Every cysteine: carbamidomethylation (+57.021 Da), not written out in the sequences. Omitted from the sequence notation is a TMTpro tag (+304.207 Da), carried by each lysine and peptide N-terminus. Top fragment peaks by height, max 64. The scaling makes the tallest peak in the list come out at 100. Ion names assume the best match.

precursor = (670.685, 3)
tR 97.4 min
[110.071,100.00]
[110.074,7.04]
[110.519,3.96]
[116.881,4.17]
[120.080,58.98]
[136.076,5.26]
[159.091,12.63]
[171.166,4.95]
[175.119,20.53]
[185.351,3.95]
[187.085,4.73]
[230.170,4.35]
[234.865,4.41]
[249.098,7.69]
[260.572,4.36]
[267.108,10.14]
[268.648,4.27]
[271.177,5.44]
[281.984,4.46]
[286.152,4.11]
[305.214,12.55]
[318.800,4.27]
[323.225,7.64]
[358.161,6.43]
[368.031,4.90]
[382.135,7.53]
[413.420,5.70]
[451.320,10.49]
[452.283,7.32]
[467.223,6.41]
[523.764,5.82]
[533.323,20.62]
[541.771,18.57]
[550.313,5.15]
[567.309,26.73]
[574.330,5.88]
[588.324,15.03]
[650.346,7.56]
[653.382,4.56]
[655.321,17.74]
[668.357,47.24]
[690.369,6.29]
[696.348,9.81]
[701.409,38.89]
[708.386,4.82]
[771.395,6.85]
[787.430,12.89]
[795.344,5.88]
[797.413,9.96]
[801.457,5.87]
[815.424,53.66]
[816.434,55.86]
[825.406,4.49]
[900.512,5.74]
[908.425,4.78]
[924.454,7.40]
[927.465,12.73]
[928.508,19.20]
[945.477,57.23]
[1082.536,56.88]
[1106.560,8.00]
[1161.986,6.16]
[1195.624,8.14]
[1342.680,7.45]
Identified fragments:
175.119: y1
588.324: y4
701.409: y5
816.434: y6
945.477: y7
1082.536: y8
541.771: y8++
1195.624: y9
1342.680: y10
452.283: b1
567.309: b2
668.357: b3
815.424: b4
928.508: b5
655.321: b8++
271.177: y2-NH3
286.152: y4-NH3++
927.465: y7-H2O
650.346: b3-H2O
797.413: b4-H2O
787.430: a4
900.512: a5
249.098: int. HE-H2O
267.108: int. HE
358.161: int. EDI
382.135: int. HED
110.071: immonium H
120.080: immonium F
159.091: immonium W
305.214: cleaved tag
Suggested sequence: FN(deam)TFIHEDIWNIR
Confidence in the match: confident
Organism: Homo sapiens
Measured neutral mass: 2009.033 Da
Stretches of unproven order: W10-I12

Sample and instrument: Organism of origin: Homo sapiens. Peptides were generated by digestion with trypsin. Precursors were fragmented using HCD; instrument: Orbitrap Exploris 480.